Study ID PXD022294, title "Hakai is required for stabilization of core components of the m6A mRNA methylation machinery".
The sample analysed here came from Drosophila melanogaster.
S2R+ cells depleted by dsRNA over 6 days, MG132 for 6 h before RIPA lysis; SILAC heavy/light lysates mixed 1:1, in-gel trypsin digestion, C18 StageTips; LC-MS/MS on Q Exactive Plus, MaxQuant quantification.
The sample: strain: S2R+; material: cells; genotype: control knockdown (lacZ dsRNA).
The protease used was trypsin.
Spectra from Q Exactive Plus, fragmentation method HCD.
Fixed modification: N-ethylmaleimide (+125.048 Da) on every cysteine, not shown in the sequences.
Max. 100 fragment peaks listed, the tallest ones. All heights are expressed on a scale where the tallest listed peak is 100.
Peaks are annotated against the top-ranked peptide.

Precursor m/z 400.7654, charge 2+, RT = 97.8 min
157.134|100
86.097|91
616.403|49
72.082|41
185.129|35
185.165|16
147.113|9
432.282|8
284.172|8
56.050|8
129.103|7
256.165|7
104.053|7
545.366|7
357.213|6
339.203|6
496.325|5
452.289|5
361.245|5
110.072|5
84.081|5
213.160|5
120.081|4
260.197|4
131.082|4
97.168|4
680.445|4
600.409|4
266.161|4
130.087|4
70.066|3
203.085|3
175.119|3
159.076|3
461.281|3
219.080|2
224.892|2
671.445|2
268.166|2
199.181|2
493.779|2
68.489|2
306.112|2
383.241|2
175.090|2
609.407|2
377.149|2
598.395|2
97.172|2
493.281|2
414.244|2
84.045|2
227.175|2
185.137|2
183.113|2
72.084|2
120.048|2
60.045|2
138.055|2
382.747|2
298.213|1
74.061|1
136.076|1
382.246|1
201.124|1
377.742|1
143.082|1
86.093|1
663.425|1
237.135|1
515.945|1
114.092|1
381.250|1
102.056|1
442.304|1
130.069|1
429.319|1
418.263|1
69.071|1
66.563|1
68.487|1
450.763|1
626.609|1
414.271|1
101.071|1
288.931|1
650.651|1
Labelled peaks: [(147.11, "y(1) +K"), (260.20, "y(2) +I"), (361.25, "y(3) +T"), (432.28, "y(4) +A"), (545.37, "y(5) +L"), (616.40, "y(6) +A"), (185.13, "b(2) +AI"), (256.17, "b(3) +A"), (129.10, "y(1)-H2O"), (130.09, "y(1)-NH3"), (414.27, "y(4)-H2O"), (598.40, "y(6)-H2O"), (157.13, "a(2)"), (298.21, "IAL internal"), (357.21, "ALAT internal"), (74.06, "immonium T"), (84.08, "immonium K-NH3"), (86.10, "immonium L/I")]
Matches:
  AIALATIK (prob. 99%)
Mods: none
Precursor mass error: -0.6 ppm
Matched intensity: 61%
Cleavages seen: 6 of 7
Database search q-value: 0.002
Precursor neutral mass: 799.516 Da
Probable co-eluting peptide: VLSAM(+15.99)AIIVHK [z=3] - b(2) 213.16, y(2) 284.17, y(3) 383.24, y(4) 496.33, y(5) 609.41, y(6) 680.45